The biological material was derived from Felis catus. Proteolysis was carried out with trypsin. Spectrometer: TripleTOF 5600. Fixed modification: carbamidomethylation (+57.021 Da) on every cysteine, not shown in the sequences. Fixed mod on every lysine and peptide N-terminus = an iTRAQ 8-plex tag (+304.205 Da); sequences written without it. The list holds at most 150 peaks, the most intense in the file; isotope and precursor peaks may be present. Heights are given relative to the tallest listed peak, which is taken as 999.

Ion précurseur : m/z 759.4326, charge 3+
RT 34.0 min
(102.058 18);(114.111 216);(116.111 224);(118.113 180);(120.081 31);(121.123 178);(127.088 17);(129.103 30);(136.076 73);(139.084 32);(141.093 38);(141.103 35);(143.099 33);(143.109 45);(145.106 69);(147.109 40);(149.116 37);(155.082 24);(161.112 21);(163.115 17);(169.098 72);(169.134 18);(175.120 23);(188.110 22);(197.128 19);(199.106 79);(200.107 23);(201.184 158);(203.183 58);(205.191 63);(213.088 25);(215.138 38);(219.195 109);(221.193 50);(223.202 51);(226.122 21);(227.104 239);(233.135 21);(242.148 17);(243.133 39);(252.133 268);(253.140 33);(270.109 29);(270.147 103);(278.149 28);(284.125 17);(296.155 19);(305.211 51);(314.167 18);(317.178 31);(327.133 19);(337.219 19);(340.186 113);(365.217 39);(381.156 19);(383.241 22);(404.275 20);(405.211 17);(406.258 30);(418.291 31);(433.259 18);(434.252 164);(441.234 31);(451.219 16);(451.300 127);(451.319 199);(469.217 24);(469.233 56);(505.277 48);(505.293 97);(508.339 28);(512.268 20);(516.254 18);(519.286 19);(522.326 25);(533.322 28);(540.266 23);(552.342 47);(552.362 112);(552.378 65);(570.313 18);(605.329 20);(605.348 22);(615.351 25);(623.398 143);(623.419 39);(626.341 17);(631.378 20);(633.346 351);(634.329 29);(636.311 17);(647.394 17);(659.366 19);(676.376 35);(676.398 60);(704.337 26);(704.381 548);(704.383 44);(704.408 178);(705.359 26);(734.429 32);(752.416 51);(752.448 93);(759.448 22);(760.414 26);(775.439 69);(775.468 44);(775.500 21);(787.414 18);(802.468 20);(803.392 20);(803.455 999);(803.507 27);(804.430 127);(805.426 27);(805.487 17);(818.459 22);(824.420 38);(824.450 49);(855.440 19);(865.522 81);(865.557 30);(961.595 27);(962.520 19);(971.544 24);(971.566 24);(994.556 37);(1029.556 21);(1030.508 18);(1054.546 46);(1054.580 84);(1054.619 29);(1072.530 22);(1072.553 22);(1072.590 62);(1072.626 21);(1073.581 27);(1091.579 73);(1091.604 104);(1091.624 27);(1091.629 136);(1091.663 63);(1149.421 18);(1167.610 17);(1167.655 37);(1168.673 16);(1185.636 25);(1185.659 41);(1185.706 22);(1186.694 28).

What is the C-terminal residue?
The residue is lysine (K).

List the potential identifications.
EAQAVPATLPELEATK
Assignment confidence: secure, 99%
Other candidates: nothing close

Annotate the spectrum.
114.111 = reporter, 116.111 = reporter, 118.113 = reporter, 305.211 = whole tag, 314.167 = int. LEA, 340.186 = int. LPE, 406.258 = a1, 433.259 = y5^2+, 434.252 = b1, 441.234 = int. TLPE, 451.319 = y1, 505.293 = b2, 540.266 = int. PELEA, 552.362 = y2, 605.348 = a3, 615.351 = b3-H2O, 623.398 = y3, 633.346 = b3, 704.383 = b4, 734.429 = y4-H2O, 752.448 = y4, 803.455 = b5, 865.522 = y5, 971.544 = b7, 994.556 = y6, 1054.580 = b8-H2O, 1072.590 = b8, 1091.624 = y7, 1167.655 = b9-H2O, 1185.659 = b9, 1186.694 = y8-H2O